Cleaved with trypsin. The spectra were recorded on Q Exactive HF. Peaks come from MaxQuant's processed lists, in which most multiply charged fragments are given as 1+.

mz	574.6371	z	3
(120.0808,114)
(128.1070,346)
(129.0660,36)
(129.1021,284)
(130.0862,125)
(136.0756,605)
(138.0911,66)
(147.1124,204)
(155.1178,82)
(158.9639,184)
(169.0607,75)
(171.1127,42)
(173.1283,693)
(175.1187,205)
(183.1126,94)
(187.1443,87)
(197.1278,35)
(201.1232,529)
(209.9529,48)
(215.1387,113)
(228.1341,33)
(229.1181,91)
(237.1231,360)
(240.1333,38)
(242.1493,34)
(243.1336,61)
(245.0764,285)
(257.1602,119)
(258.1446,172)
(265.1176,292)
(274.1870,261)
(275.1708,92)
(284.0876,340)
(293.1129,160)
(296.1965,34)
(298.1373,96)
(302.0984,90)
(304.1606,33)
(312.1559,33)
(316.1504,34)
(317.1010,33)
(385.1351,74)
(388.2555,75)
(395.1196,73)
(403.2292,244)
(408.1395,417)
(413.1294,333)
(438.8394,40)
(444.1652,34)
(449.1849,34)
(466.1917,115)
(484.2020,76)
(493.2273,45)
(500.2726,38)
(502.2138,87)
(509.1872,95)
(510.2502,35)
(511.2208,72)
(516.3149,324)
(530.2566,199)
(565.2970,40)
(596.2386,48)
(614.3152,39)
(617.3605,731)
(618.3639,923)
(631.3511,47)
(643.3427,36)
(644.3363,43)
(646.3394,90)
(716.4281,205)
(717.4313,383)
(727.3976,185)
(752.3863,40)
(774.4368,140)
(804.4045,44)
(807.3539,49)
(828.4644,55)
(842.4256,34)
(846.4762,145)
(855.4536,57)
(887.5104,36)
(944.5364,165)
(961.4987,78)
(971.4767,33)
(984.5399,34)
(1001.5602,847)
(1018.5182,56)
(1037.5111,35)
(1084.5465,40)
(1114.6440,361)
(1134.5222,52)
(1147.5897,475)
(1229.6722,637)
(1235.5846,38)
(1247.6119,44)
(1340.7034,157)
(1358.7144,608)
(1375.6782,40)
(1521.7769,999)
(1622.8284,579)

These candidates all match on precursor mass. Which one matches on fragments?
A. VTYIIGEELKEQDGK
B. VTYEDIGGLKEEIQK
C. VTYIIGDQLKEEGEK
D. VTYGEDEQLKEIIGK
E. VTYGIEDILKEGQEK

VTYEDIGGLKEEIQK, labeled B. Ion types: b and y; matched: 5 for A, 16 for B, 5 for C, 5 for D and 6 for E.

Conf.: 99%
Fragment assignments: 129.1021 (y1-H2O) | 130.0862 (y1-NH3) | 136.0756 (imm. Y) | 138.0911 (y2^2) | 147.1124 (y1) | 171.1127 (IG internal) | 173.1283 (a2) | 183.1126 (b2-H2O) | 201.1232 (b2) | 215.1387 (EI-CO internal) | 228.1341 (IGG internal) | 229.1181 (DI internal) | 237.1231 (TY-CO internal) | 242.1493 (IQ internal) | 243.1336 (EI internal) | 245.0764 (ED internal) | 257.1602 (y2-H2O) | 258.1446 (y2-NH3) | 265.1176 (TY internal) | 275.1708 (y2) | 293.1129 (YE internal) | 388.2555 (y3) | 408.1395 (YED internal) | 493.2273 (b4) | 500.2726 (y4-NH3) | 509.1872 (TYED internal) | 646.3394 (y5) | 752.3863 (y13-H2O^2) | 774.4368 (y6) | 887.5104 (y7) | 944.5364 (y8) | 984.5399 (y9-NH3) | 1001.5602 (y9) | 1114.6440 (y10) | 1229.6722 (y11) | 1340.7034 (y12-H2O) | 1358.7144 (y12) | 1521.7769 (y13) | 1622.8284 (y14)